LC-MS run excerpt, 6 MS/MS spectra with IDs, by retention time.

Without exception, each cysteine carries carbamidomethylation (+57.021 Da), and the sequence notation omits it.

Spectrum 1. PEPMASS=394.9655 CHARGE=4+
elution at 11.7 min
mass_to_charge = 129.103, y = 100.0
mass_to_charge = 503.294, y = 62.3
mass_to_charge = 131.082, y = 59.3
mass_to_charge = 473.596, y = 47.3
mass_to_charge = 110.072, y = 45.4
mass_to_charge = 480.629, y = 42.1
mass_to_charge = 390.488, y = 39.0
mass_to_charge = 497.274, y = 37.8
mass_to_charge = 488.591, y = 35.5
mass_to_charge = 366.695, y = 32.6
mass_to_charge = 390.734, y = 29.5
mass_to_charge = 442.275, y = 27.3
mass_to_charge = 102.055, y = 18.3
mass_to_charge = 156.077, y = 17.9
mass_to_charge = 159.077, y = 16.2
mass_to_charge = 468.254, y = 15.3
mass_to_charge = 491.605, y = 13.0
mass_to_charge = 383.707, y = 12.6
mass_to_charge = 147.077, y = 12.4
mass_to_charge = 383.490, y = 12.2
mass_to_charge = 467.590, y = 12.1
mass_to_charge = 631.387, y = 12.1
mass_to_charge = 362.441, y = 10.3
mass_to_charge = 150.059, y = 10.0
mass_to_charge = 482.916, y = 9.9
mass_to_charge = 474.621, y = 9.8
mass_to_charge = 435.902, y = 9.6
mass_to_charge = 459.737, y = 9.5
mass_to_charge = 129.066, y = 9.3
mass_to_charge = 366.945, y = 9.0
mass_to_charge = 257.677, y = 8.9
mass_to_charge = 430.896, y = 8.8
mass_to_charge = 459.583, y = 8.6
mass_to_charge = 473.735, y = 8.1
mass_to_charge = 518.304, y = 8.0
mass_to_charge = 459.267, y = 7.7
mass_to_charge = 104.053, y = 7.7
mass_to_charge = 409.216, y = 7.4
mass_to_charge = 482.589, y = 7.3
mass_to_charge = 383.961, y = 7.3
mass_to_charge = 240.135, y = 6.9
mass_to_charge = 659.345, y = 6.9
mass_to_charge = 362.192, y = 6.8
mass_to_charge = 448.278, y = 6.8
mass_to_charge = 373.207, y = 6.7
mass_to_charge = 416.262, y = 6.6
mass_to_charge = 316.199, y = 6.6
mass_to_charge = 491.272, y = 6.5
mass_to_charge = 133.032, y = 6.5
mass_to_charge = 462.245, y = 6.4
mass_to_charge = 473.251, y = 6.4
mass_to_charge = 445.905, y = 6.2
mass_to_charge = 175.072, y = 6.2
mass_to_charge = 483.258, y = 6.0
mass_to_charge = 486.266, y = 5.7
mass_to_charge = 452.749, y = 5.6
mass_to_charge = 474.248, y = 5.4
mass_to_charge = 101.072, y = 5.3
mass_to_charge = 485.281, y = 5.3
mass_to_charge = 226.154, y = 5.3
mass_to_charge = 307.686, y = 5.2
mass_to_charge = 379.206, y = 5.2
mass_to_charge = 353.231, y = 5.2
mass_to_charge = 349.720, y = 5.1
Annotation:
m/z 416.262: y3 +RQL
m/z 503.294: y4 +S
m/z 631.387: y5 +K
m/z 316.199: y5^2
m/z 452.749: y8^2 +SGE
m/z 430.896: y11^3 +RET
m/z 473.596: y12^3 +K
m/z 497.274: y13^3 +A
m/z 373.207: y13^4
m/z 159.077: b2 +SA
m/z 409.216: b8^2
m/z 473.735: b9^2 +E
m/z 659.345: b12^2 +KSR
m/z 482.589: b13^3 +Q
m/z 485.281: y4-H2O
m/z 486.266: y4-NH3
m/z 307.686: y5-NH3^2
m/z 131.082: a2
m/z 101.072: imm Q
m/z 102.055: imm E
Best hit: SAKRETSGEKSRQL - 0.99
Modified residues: none | Share of listed intensity explained: 34% | Protein's organism: Homo sapiens | Neutral mass: 1575.833 Da | Residues whose order the peaks leave open: R4-T6, S7-G8

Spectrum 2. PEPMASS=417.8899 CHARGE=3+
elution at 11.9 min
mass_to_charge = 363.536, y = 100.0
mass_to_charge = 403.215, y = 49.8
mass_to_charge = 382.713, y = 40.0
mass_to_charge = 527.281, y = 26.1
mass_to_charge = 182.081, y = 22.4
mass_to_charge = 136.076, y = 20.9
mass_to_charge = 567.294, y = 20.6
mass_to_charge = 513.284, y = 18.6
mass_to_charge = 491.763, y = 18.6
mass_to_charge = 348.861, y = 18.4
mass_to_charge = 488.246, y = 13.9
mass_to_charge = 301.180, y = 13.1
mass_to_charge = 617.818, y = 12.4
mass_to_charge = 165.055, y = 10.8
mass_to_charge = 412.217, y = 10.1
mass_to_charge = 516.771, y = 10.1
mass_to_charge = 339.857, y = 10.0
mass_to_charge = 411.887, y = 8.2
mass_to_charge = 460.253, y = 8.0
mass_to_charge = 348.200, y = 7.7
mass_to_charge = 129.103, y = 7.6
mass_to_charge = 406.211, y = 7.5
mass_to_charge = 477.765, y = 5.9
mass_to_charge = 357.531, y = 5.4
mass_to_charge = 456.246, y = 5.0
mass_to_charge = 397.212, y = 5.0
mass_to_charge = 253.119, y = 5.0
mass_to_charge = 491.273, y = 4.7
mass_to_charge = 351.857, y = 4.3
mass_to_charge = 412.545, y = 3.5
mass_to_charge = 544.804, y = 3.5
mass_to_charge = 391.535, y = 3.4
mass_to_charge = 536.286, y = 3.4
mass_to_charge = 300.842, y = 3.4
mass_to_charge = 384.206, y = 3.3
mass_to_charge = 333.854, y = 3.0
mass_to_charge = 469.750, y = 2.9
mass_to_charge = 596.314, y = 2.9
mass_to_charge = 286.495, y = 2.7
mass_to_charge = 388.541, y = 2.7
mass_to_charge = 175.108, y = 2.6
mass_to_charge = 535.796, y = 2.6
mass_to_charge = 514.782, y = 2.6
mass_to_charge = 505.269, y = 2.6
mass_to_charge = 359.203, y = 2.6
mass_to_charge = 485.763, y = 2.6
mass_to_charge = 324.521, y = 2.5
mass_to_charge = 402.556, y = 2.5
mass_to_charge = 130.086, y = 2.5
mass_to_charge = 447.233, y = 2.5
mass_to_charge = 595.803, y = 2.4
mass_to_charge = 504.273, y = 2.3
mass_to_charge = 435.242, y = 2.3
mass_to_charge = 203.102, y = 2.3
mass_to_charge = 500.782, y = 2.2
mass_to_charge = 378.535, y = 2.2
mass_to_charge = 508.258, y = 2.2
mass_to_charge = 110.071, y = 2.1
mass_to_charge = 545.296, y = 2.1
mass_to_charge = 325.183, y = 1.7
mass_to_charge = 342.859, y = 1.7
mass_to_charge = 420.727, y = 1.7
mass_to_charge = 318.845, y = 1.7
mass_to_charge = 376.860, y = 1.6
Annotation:
m/z 182.081: y1 +Y
m/z 253.119: y2 +A
m/z 382.713: y7^2
m/z 447.233: y8^2 +E
m/z 384.206: y10^3 +TR
m/z 203.102: b2 +TT
m/z 359.203: b3 +R
m/z 488.246: b4 +E
m/z 535.796: b10^2
m/z 516.771: y9-NH3^2
m/z 567.294: y10-NH3^2
m/z 420.727: b7-NH3^2
m/z 456.246: b8-NH3^2
m/z 491.273: b9-H2O^2
m/z 491.763: b9-NH3^2
m/z 527.281: b10-NH3^2
m/z 175.108: a2
m/z 460.253: a4
m/z 411.887: prec-H2O^3
m/z 412.217: prec-NH3^3
m/z 136.076: imm Y
Best hit: TTREGRRAAAY - 0.99
Modified residues: none | Share of listed intensity explained: 40% | Protein's organism: Homo sapiens | Neutral mass: 1250.648 Da | Residues whose order the peaks leave open: G5-A9

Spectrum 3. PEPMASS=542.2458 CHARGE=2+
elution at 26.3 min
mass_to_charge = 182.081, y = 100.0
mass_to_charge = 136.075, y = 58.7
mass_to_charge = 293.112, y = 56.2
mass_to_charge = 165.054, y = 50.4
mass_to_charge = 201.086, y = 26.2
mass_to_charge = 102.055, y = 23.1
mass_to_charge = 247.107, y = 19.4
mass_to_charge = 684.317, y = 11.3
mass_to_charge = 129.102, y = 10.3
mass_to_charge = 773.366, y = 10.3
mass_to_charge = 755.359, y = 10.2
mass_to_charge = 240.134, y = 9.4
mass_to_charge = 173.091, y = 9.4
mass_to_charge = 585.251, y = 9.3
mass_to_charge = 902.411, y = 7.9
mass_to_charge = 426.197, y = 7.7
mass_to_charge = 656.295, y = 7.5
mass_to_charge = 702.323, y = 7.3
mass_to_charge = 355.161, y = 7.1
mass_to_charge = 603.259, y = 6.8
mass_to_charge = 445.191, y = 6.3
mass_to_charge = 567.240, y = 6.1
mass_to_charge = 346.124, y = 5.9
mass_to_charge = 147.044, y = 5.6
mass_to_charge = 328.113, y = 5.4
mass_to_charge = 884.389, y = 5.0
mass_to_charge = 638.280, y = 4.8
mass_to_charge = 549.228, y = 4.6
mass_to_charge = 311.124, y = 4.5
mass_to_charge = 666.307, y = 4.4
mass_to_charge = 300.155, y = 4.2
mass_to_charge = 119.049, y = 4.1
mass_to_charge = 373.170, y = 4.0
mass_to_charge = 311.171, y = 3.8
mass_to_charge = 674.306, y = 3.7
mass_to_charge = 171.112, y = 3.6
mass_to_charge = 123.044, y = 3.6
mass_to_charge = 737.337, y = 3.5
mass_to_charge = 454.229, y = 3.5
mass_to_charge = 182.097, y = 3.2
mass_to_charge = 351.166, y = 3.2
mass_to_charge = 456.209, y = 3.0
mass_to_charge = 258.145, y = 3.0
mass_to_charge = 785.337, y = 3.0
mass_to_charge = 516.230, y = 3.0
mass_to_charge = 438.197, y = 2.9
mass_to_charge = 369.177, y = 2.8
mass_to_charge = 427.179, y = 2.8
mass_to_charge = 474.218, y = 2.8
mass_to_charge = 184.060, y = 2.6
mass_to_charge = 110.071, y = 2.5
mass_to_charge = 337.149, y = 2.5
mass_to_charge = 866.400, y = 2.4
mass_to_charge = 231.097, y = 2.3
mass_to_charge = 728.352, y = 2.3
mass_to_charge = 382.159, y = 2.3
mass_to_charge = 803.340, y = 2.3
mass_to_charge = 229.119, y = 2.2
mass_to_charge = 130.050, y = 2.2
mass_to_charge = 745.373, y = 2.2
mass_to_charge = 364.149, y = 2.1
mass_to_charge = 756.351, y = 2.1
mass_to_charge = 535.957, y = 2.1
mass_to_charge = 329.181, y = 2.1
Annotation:
m/z 182.081: y1 +Y
m/z 311.124: y2 +E
m/z 382.159: y3 +A
m/z 258.145: b2 +EK
m/z 373.170: b3 +D
m/z 474.218: b4 +T
m/z 603.259: b5 +E
m/z 702.323: b6 +V
m/z 773.366: b7 +A
m/z 902.411: b8 +E
m/z 293.112: y2-H2O
m/z 364.149: y3-H2O
m/z 240.134: b2-H2O
m/z 355.161: b3-H2O
m/z 456.209: b4-H2O
m/z 585.251: b5-H2O
m/z 684.317: b6-H2O
m/z 755.359: b7-H2O
m/z 884.389: b8-H2O
m/z 102.055: a1
m/z 745.373: a7
m/z 171.112: VA internal
m/z 173.091: AE-CO internal
m/z 201.086: AE internal
m/z 229.119: EV internal
m/z 231.097: TE internal
m/z 300.155: EVA internal
m/z 328.113: DTE-H2O internal
m/z 346.124: DTE internal
m/z 445.191: DTEV internal
m/z 136.075: imm Y
Best hit: EKDTEVAEY - 0.99
Modified residues: none | Share of listed intensity explained: 69% | Protein's organism: Homo sapiens | Neutral mass: 1082.477 Da | Residues whose order the peaks leave open: E1-K2

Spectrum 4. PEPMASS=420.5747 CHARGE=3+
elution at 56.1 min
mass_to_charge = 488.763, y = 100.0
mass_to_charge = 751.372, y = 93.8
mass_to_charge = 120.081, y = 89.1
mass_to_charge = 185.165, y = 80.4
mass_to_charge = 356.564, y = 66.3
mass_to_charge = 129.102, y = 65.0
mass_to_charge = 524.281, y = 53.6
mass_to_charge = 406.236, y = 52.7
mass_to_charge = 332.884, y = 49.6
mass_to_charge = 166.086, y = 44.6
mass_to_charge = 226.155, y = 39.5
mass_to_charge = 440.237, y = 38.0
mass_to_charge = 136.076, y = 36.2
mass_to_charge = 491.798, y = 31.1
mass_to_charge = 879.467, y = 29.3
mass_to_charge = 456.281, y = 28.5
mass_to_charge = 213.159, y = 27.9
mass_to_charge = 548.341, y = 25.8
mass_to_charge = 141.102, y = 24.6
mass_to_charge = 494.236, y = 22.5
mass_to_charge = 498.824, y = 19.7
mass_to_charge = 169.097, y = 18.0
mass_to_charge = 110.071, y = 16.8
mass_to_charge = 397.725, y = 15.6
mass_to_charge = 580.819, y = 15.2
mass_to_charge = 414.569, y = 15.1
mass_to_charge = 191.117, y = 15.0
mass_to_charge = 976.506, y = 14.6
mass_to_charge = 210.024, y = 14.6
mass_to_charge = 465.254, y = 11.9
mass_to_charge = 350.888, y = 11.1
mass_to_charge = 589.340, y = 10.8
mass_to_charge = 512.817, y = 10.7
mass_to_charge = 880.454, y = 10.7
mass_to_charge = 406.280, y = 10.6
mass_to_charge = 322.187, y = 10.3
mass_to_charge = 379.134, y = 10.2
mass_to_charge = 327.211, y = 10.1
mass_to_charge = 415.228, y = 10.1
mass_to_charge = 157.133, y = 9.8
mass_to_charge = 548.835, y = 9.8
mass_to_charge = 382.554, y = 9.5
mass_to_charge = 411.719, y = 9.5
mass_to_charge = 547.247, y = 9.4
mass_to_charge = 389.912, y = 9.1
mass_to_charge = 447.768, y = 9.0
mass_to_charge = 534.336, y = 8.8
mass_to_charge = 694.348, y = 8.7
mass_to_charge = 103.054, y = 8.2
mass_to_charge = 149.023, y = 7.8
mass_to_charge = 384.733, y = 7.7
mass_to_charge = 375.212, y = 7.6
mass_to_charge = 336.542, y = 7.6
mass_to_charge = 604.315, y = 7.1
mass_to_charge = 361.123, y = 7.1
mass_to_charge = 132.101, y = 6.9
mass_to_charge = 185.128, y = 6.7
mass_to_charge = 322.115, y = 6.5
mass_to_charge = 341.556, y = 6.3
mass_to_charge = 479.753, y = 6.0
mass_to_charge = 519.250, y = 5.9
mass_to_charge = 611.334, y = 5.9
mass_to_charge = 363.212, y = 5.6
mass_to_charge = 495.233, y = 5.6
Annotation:
m/z 166.086: y1 +F
m/z 322.187: y2 +R
m/z 494.236: y4 +GD
m/z 694.348: y6 +SL
m/z 751.372: y7 +G
m/z 879.467: y8 +K
m/z 440.237: y8^2
m/z 488.763: y9^2 +P
m/z 524.281: y10^2 +A
m/z 580.819: y11^2 +L
m/z 213.159: b2 +VL
m/z 479.753: y9-H2O^2
m/z 185.165: a2
m/z 414.569: prec-H2O^3
m/z 141.102: AP-CO internal
m/z 157.133: LA-CO internal
m/z 169.097: AP internal
m/z 185.128: LA internal
m/z 226.155: PK internal
m/z 120.081: imm F
Best hit: VLAPKGSLGDRF - 0.99
Modified residues: none | Share of listed intensity explained: 51% | Protein's organism: Homo sapiens | Neutral mass: 1258.702 Da | Residues whose order the peaks leave open: S7-L8, G9-D10

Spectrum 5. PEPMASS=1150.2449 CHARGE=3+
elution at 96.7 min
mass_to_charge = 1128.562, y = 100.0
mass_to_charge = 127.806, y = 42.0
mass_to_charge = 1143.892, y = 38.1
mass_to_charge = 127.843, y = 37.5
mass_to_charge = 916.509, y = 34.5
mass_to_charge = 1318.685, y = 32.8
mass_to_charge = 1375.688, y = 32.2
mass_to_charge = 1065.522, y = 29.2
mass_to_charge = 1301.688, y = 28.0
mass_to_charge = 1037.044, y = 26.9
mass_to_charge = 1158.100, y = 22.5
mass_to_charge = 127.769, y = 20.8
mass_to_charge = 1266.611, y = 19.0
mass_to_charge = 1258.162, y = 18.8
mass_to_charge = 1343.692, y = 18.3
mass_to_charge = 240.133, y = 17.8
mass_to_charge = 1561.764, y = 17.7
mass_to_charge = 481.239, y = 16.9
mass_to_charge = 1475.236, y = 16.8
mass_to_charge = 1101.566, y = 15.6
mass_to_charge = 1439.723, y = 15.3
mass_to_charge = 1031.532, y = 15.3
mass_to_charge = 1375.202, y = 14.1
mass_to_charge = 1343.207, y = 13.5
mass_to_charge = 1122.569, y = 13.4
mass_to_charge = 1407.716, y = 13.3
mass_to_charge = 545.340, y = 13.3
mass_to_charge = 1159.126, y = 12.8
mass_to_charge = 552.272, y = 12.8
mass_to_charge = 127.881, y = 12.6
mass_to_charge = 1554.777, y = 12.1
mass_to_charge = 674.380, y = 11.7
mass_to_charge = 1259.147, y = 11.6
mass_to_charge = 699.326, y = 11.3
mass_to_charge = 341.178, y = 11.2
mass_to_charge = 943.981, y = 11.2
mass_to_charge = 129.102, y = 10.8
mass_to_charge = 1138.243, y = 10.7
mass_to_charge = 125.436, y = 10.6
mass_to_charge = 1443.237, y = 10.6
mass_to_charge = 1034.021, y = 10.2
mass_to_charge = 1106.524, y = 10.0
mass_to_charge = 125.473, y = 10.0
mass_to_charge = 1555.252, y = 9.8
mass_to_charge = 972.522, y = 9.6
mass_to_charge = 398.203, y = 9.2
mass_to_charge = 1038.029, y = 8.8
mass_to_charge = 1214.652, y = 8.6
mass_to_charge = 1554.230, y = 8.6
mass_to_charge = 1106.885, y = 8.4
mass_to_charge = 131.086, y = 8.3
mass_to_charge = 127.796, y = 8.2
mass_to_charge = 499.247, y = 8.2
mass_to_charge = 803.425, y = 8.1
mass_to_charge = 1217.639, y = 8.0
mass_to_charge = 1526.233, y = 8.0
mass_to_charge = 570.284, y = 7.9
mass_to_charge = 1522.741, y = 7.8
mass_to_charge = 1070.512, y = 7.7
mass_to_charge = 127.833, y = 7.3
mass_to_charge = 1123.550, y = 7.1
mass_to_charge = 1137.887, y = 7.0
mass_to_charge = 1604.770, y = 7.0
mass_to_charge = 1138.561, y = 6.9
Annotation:
m/z 545.340: y5
m/z 674.380: y6 +E
m/z 803.425: y7 +E
m/z 916.509: y8 +L
m/z 1031.532: y9 +D
m/z 1217.639: y11 +SV
m/z 1318.685: y12 +T
m/z 1561.764: y15 +GAD
m/z 972.522: y18^2 +RIL
m/z 1037.044: y19^2 +E
m/z 1101.566: y20^2 +E
m/z 1158.100: y21^2 +L
m/z 1214.652: y22^2 +I
m/z 1258.162: y23^2 +S
m/z 1301.688: y24^2 +S
m/z 240.133: b2-NH3
m/z 341.178: b3-NH3
m/z 398.203: b4-NH3
m/z 499.247: b5-NH3
m/z 570.284: b6-NH3
m/z 699.326: b7-NH3
m/z 1522.741: b29-H2O^2
Best hit: QKTGTAEMSSILEERILGADTSVDLEETGRVL - 0.90
Modified residues: none | Share of listed intensity explained: 33% | Protein's organism: Homo sapiens | Neutral mass: 3447.713 Da | Residues whose order the peaks leave open: Q1-M8, R15-L17, G18-D20, S22-V23, T28-L32

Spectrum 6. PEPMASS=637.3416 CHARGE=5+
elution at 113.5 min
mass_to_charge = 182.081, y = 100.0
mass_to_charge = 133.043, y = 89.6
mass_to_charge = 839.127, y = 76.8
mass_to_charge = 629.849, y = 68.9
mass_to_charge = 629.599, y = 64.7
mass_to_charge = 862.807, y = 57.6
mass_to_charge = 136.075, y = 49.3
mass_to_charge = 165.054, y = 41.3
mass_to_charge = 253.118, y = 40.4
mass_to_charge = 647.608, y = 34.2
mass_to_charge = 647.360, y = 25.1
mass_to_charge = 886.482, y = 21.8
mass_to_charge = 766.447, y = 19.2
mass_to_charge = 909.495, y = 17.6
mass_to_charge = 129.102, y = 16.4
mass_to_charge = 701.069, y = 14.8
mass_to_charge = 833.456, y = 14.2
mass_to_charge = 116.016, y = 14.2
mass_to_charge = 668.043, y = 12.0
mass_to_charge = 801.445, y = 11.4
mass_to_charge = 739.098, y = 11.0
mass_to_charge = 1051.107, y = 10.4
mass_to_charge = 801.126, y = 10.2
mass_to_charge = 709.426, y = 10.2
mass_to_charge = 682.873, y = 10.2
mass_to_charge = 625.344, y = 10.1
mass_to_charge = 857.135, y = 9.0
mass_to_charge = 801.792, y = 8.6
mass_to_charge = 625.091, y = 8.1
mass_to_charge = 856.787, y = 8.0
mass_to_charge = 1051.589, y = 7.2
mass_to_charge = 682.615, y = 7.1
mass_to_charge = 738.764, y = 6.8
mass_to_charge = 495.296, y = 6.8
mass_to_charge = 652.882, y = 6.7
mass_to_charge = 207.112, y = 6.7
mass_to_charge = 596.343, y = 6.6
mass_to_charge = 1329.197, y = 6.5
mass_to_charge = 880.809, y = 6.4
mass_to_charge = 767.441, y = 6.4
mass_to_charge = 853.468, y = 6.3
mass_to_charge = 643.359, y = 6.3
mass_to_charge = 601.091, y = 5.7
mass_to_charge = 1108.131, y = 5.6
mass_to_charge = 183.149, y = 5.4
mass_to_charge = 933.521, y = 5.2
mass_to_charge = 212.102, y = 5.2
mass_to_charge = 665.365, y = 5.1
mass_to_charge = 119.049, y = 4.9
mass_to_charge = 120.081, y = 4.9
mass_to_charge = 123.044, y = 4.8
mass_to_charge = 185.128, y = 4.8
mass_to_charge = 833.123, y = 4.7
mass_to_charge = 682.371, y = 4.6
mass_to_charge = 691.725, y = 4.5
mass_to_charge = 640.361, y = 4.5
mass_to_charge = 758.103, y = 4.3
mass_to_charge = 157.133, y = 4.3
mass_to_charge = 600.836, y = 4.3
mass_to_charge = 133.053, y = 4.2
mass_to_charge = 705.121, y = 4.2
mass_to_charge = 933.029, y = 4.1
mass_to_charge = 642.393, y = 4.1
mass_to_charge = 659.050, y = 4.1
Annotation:
m/z 182.081: y1 +Y
m/z 253.118: y2 +A
m/z 185.128: b2 +LA
m/z 642.393: b6
m/z 495.296: b9^2 +PIH
m/z 596.343: b11^2 +TT
m/z 652.882: b12^2 +I
m/z 709.426: b13^2 +L
m/z 766.447: b14^2 +N
m/z 933.029: b17^2 +PHV
m/z 668.043: b18^3 +H
m/z 1051.107: b19^2 +V
m/z 701.069: b19^3
m/z 738.764: b20^3 +I
m/z 839.127: b23^3 +GED
m/z 862.807: b24^3 +A
m/z 886.482: b25^3 +A
m/z 157.133: a2
m/z 212.102: NP internal
m/z 133.043: imm C(cam)
m/z 136.075: imm Y
m/z 739.098: b20^3 iso1
Best hit: LAKNSKPIHTTILNPHVHVIGEDAACIAY - 0.99
Modified residues: only the fixed ones | Share of listed intensity explained: 53% | Protein's organism: Homo sapiens | Neutral mass: 3181.672 Da | Residues whose order the peaks leave open: L1-A2, K3-K6, P7-H9, P15-V17, G21-D23, C26-I27

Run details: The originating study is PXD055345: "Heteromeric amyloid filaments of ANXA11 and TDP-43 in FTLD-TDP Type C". Material from Homo sapiens was analysed. The sample: material: prefrontal cortex, sarkosyl-insoluble filament extract; clinical group: FTLD-TDP type C; extract: sarkosyl-insoluble, chymotrypsin digest; fraction: 5. Protein digestion was performed with chymotrypsin. The fragmentation method was HCD, and the measurements were made on Q Exactive Plus.